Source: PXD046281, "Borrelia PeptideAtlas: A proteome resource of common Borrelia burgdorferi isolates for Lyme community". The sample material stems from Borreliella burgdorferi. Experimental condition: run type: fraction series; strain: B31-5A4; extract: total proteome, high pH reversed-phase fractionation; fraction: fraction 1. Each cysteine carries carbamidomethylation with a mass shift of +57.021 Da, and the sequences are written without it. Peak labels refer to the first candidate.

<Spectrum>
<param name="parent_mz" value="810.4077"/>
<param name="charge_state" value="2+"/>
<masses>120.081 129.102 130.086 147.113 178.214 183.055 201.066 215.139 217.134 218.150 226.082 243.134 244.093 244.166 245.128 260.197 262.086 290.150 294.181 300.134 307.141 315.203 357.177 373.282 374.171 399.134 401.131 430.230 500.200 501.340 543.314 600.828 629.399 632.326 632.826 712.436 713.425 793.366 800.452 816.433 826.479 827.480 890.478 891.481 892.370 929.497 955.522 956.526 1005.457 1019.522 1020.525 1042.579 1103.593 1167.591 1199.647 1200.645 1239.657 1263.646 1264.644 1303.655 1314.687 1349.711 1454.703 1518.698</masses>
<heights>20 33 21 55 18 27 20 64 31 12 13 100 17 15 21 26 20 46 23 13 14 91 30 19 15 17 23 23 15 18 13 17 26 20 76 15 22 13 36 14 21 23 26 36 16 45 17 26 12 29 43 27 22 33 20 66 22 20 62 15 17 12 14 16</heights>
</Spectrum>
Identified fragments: y1 147.113, y2 260.197, y3 373.282, y4 501.340, y6 629.399, y8 890.478, y9 1019.522, y11 1263.646, y11++ 632.326, b2 243.134, b3 357.177, y1-H2O 129.102, y1-NH3 130.086, y7-CH4SO 712.436, y8-CH4SO 826.479, y9-CH4SO 955.522, y11-CH4SO 1199.647, a2 215.139, internal PFE 374.171, imm. F 120.081
Top candidate: LENPFENM[Oxidation]GAQLLK
Reliability: 99%
Calculated mass: 1618.8025 Da; Mass error: -1.0 ppm; Share of listed intensity explained: 34%; Residues whose order the peaks leave open: L1-E2, P4-F5, N7-M8, G9-A10